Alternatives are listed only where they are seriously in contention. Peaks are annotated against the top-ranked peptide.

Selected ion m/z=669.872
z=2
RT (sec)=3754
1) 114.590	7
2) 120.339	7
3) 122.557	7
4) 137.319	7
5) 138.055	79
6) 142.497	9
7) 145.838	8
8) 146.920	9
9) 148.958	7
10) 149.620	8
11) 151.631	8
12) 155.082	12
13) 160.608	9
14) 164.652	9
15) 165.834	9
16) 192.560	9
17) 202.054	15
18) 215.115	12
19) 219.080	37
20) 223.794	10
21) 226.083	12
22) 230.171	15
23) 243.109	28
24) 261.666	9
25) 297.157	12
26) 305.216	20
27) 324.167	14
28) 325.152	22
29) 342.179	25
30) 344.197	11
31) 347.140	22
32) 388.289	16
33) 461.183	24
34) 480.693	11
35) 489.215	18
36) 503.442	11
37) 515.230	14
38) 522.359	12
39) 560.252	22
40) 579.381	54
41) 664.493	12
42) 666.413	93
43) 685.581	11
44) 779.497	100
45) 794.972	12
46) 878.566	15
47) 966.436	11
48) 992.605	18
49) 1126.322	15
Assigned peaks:
- 522.359: y2 +K[+304.2071]A
- 579.381: y3 +G
- 666.413: y4 +S
- 779.497: y5 +L
- 878.566: y6 +V
- 992.605: y7 +N
- 219.080: b2 +AM[+15.9949]
- 347.140: b3 +Q
- 461.183: b4 +N
- 560.252: b5 +V
- 155.082: b2-CH4SO
- 215.115: internal-QN-CO
- 243.109: internal-QN
- 342.179: internal-QNV
- 489.215: internal-M[+15.9949]QNV
- 305.216: tag ion
Best candidate: AM[+15.9949]QNVLSGK[+304.2071]A
Est. probability: 99%
Mods: oxidation on M2 and a TMTpro tag on K9
Formula: C50[13C]7H100N14[15N]2O18S
Calculated mass: 1337.7298 Da
Explained intensity: 55%
Backbone bonds with an ion: 7 of 9
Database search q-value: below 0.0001
Taxon: Mus musculus
Residues whose order the peaks leave open: A1-M2, K9-A10

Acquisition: Derived from Mus musculus. The sample: strain: Ts65Dn x B6C3F1 offspring; material: cerebral cortex synaptic fraction; extract: Triton-insoluble synaptic fraction. Proteins were proteolysed with trypsin. Instrument: Orbitrap Fusion.